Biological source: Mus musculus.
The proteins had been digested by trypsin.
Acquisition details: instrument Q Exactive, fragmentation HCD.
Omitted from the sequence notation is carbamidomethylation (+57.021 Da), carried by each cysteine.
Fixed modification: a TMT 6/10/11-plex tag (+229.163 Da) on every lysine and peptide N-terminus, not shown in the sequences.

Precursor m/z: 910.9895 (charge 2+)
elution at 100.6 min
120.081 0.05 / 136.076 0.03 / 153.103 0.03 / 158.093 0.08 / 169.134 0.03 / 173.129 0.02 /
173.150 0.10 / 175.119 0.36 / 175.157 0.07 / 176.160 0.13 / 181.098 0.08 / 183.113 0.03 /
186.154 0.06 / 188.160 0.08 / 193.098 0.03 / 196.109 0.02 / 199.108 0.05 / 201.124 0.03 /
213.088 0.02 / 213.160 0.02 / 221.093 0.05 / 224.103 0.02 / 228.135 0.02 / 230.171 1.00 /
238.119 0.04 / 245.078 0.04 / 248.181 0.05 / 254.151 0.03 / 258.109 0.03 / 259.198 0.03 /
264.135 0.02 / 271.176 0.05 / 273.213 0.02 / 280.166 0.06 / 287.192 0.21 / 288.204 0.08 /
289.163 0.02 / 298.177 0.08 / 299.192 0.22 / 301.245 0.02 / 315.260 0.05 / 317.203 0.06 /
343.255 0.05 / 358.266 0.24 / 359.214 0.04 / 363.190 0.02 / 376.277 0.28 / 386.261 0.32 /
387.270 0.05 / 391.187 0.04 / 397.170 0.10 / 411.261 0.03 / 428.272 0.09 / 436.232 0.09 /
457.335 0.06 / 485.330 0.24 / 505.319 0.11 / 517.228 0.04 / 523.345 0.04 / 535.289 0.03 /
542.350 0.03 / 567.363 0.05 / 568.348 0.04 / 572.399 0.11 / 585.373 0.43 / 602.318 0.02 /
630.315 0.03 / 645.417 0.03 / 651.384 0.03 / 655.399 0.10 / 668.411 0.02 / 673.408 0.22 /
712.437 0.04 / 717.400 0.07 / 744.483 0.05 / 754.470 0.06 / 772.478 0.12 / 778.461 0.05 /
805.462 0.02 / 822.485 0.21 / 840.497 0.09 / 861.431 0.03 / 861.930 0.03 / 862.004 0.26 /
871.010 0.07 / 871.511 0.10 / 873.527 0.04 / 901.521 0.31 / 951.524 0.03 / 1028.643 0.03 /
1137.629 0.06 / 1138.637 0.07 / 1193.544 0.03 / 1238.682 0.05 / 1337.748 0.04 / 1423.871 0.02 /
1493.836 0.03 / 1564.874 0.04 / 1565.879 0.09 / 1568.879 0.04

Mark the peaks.
y_1 175.119, y_2 288.204, y_3 387.270, y_5 585.373, b_1 287.192, b_2 386.261, b_3 485.330, b_5 673.408, b_6 772.478, b_7 901.521, y_1-NH3 158.093, y_2-NH3 271.176, y_5-H2O 567.363, y_5-NH3 568.348, y_6-H3PO4 668.411, y_8-H3PO4 822.485, y_9-H3PO4 951.524, y_11-H3PO4 1137.629, y_12-H3PO4 1238.682, y_13-H3PO4 1337.748, b_5-H2O 655.399, b_6-H2O 754.470, b_10-H3PO4 1138.637, a_1 259.198, a_2 358.266, a_3 457.335, a_5 645.417, a_6 744.483, a_7 873.527, precursor-H3PO4++ 862.004, int. VT-CO 173.129, int. PT-H2O 181.098, int. VT-H2O 183.113, int. PT 199.108, int. VT 201.124, int. VL 213.160, int. PTV-H2O 280.166, int. PTV 298.177, int. PTVL 411.261, intact tag 230.171

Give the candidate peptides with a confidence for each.
* GVVTSVEPGT(+79.97)PTVLR 0.99

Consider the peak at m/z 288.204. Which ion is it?
The ion observed at m/z 288.204 is y_2. It represents the last 2 residues (LR), charge 1+.

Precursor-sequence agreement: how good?
The theoretical m/z is 910.9897, which gives an error of -0.2 ppm.

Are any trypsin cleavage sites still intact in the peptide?
No missed cleavages.

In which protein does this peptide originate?
Nuclear receptor corepressor 2 (Ncor2, Q9WU42), residues 1840 to 1854.